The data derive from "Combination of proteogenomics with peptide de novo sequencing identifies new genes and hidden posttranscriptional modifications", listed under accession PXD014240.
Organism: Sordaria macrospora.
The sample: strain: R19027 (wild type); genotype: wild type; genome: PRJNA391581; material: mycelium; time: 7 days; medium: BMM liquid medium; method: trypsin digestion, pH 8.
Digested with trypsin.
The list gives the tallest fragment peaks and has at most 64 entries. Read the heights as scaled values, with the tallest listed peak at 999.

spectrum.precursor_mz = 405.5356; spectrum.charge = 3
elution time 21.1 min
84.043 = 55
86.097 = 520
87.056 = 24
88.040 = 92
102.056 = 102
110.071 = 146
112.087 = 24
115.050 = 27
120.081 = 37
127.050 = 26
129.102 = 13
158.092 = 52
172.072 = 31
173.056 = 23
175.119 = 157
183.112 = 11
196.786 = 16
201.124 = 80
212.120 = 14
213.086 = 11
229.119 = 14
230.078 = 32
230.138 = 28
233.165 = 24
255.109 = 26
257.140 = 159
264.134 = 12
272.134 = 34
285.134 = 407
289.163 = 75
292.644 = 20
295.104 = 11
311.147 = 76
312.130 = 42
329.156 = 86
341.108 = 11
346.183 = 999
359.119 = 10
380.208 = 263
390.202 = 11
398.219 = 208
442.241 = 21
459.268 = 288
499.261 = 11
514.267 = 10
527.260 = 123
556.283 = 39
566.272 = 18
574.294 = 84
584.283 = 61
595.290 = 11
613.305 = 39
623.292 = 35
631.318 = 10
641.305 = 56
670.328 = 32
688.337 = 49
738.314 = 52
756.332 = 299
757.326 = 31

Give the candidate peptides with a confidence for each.
HFIEGGDLGNR
Confidence: 99%

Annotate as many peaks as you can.
84.043 is imm E-H2O; 86.097 is imm L/I; 87.056 is imm N; 88.040 is imm D; 102.056 is imm E; 110.071 is imm H; 112.087 is imm R-NH3; 115.050 is int. GG; 120.081 is imm F; 158.092 is y1-NH3; 172.072 is int. GN; 173.056 is int. GD; 175.119 is y1; 201.124 is int. DL-CO; 229.119 is int. DL; 230.078 is int. GGD; 230.138 is y4²⁺; 257.140 is a2; 264.134 is b4²⁺; 272.134 is y2-NH3; 285.134 is b2; 289.163 is y2; 292.644 is b5²⁺; 329.156 is y3-NH3; 346.183 is y3; 359.119 is int. EGGD; 380.208 is b3-H2O; 390.202 is int. FIE; 398.219 is b3; 442.241 is y4-NH3; 459.268 is y4; 527.260 is b4; 556.283 is y5-H2O; 566.272 is b5-H2O; 574.294 is y5; 584.283 is b5; 613.305 is y6-H2O; 623.292 is b6-H2O; 631.318 is y6; 641.305 is b6; 670.328 is y7-H2O; 688.337 is y7; 738.314 is b7-H2O; 756.332 is b7

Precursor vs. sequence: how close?
The m/z calculates to 405.5353, so the error is +0.8 ppm.

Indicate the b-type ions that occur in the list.
b2, b3, b4, b5, b6 and b7.

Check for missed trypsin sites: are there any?
Zero missed sites.